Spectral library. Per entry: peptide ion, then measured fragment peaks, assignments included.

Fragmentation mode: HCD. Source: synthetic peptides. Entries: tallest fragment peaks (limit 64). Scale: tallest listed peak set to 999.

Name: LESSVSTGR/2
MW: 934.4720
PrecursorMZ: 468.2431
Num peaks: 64
102.055 100 E immonium
110.071 70
112.087 27 R-NH3 immonium
120.080 19
129.102 67
136.076 49
147.112 21
156.076 21
157.061 21 int SS-H2O
158.092 68 y1-NH3
159.113 29 int SV-CO
171.076 18 int ST-H2O
172.108 24
175.071 19 int SS
175.119 145 y1
178.209 35
187.107 19 int SV
189.087 23 int ST
197.128 50
200.141 19
201.098 29
213.088 22
215.114 64 y2-NH3
215.139 647 a2
216.684 23
232.141 35 y2
235.118 26
238.117 21
243.134 248 b2
256.129 75 int SSV-H2O
274.142 24 int SSV
285.862 19
312.153 26 b3-H2O
316.163 79 y3-NH3
330.166 22 b3
333.188 58 y3
361.171 19 int SSVS
367.168 22
368.011 18
384.196 18
385.180 33
403.195 64 y4-NH3
405.141 19
420.219 351 y4
449.831 22
459.715 26
506.352 17
519.290 142 y5
521.811 19
524.333 19
592.324 22
606.322 169 y6
649.320 23
661.928 18
663.348 19
675.337 76 y7-H2O
676.332 38 y7-NH3
693.352 999 y7
697.273 22
764.220 18
786.368 26
804.395 77
805.387 23
822.395 247 y8
Probability correct: 99%

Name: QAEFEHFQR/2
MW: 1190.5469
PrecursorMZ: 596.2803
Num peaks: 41
120.081 23 F immonium
155.081 20
172.108 27 a2
175.119 52 y1
182.092 20 b2-H2O
183.076 14 b2-NH3
200.103 32 b2
228.133 12
276.101 11
277.118 15 int EF
294.155 19 y4²⁺
303.178 38 y2
311.134 22 b3-H2O
312.118 18 b3-NH3
329.145 28 b3
432.211 27 y6²⁺
450.245 51 y3
453.247 28
474.266 14
487.727 19 y7-H2O²⁺
496.732 29 y7²⁺
510.761 25
531.291 28
532.245 27 y8²⁺
564.287 130
578.272 22
578.762 62
586.782 30
587.277 667 precursor-H2O²⁺
587.770 999 precursor-NH3²⁺
603.307 14
630.359 24
716.348 57 y5
725.288 26 b6-NH3
787.384 11
863.416 69 y6
872.363 12 b7-NH3
974.450 11 y7-H2O
992.457 81 y7
1063.491 21 y8
1064.517 12
Probability correct: 99%